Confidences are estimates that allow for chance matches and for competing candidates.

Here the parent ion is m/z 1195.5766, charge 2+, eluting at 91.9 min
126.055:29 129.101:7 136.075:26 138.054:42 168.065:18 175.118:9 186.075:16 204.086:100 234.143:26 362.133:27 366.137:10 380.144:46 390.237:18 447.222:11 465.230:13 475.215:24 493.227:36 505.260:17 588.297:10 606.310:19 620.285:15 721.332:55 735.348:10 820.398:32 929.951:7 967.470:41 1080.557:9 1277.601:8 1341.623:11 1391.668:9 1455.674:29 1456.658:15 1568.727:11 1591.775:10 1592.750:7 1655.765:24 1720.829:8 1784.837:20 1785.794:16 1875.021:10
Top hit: ESYLIESLNM[+15.9949]NLFVTDDGVSK
Confidence: confident, 99%
Runners-up: -
PTMs: oxidation on M10
Molecular formula: C104H164N24O38S
Calculated monoisotopic mass: 2389.1359 Da
Error: +1.1 ppm
Intensity explained: 60%
Bonds covered: 14 of 20
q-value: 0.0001
Protein: Ricin B lectin domain-containing protein (AXG93_4079s1000, A0A176VUP4)
Protein's organism: Marchantia polymorpha
Stretches of unproven order: E1-Y3, S7-L8, M10-N11, G18-V19, S20-K21
Peak labels: {"y1-H2O": 129.101, "Y immonium": 136.075, "y2": 234.143, "b3-H2O": 362.133, "b3": 380.144, "y4": 390.237, "a4": 465.230, "b4-H2O": 475.215, "b4": 493.227, "y5": 505.260, "b5-H2O": 588.297, "b5": 606.310, "y6": 620.285, "y7": 721.332, "b6": 735.348, "y8": 820.398, "y9": 967.470, "y10": 1080.557, "y12": 1341.623, "y13-CH4SO": 1391.668, "y13": 1455.674, "y16-CH4SO": 1720.829, "y16": 1784.837}

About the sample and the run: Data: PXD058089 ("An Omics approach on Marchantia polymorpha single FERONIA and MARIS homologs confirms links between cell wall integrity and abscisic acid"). Organism(s): Marchantia polymorpha. The study compares Marchantia polymorpha knock-down mutants of the FERONIA homolog (Mpfer-1) and the MARIS homolog (Mpmri-1) with wild-type Tak-1 and Tak-2 by transcriptomics and proteomics. It asks how these cell wall integrity components regulate defense and abscisic acid responses. Sample conditions: run type: fraction series; material: thallus with rhizoids; pooled conditions: Tak-1, Tak-2, Mpfer-1, Mpmri-1; extract: strong cation exchange fractionation; fraction: SCX fraction 7. Enzymatic digestion was performed using trypsin. Spectra were acquired by HCD fragmentation; the instrument was Q Exactive Plus.